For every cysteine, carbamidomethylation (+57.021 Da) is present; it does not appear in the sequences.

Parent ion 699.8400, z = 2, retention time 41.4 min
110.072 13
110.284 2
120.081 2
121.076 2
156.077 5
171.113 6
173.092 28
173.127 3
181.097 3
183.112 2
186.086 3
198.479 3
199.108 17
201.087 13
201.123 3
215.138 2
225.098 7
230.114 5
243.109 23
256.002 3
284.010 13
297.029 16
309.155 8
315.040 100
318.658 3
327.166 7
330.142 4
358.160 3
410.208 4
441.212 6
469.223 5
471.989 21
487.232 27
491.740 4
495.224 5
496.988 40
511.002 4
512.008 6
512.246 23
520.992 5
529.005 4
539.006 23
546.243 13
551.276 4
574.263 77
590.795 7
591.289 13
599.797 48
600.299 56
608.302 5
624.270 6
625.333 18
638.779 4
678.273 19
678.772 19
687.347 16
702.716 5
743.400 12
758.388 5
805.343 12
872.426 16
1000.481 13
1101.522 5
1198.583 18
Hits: {"AEPTQNALPFSHS": "99%"}
Elemental formula: C61H91N17O21
Calculated mass: 1397.6575 Da
Error: +5.6 ppm
Intensity explained: 51%
Backbone bonds with an ion: 9 of 12
Taxon: Homo sapiens
Ions assigned: 574.263 -> y5 | 600.299 -> y11++ isotope | 599.797 -> y11++ | 173.092 -> a2 | 243.109 -> y2 | 512.246 -> PTQNA internal | 625.333 -> PTQNAL internal | 1198.583 -> y11 | 872.426 -> y8 | 687.347 -> y6 | 110.072 -> H immonium | 201.087 -> b2 | 1000.481 -> y9 | 591.289 -> y11-NH3++ | 309.155 -> PTQ-H2O internal | 590.795 -> y11-H2O++ | 327.166 -> PTQ internal | 225.098 -> y2-H2O | 624.270 -> b6-NH3 | 441.212 -> PTQN internal | 469.223 -> PFSH internal | 1101.522 -> y10 | 758.388 -> y7 | 491.740 -> y9-H2O++ | 551.276 -> y10++ | 330.142 -> y3 | 120.081 -> F immonium

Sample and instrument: The sample comes from Homo sapiens. How were the ions fragmented? By HCD.